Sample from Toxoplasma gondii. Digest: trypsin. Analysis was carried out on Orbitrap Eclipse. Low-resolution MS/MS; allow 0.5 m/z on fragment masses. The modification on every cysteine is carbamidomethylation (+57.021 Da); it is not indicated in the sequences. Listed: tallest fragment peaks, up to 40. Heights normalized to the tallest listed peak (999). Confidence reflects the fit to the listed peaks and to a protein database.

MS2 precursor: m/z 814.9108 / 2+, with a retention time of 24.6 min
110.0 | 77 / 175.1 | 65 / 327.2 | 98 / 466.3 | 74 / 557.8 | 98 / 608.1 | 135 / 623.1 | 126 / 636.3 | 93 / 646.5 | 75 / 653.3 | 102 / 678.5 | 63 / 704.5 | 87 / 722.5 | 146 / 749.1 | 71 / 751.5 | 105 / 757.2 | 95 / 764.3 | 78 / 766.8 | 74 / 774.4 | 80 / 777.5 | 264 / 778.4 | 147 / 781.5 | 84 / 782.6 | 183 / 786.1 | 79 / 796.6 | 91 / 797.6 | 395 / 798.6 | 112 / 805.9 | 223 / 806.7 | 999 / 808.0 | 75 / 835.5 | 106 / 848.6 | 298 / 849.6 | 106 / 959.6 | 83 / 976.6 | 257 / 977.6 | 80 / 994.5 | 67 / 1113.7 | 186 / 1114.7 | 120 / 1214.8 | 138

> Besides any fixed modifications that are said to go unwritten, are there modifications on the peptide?
No, none.

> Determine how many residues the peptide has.
The peptide is 16 residues long.

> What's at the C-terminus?
Residue: arginine (R).

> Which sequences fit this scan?
1) QGSAATHQAPLTGFSR 99%

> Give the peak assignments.
110.0 -> H immonium, 175.1 -> y1, 327.2 -> b4-NH3, 466.3 -> y4, 557.8 -> y10^2+, 608.1 -> y11^2+, 636.3 -> b7-NH3, 653.3 -> b7, 722.5 -> y14^2+, 764.3 -> b8-NH3, 777.5 -> y7, 778.4 -> y7 M+1, 781.5 -> b8, 805.9 -> parent-H2O^2+, 835.5 -> b9-NH3, 848.6 -> y8, 849.6 -> y8 M+1, 959.6 -> y9-NH3, 976.6 -> y9, 977.6 -> y9 M+1, 1113.7 -> y10, 1114.7 -> y10 M+1, 1214.8 -> y11

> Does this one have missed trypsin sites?
No site was missed.

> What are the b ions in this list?
b7 and b8.

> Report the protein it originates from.
Transmembrane protein (TGME49_269260, S8EY50), residues 234 to 249.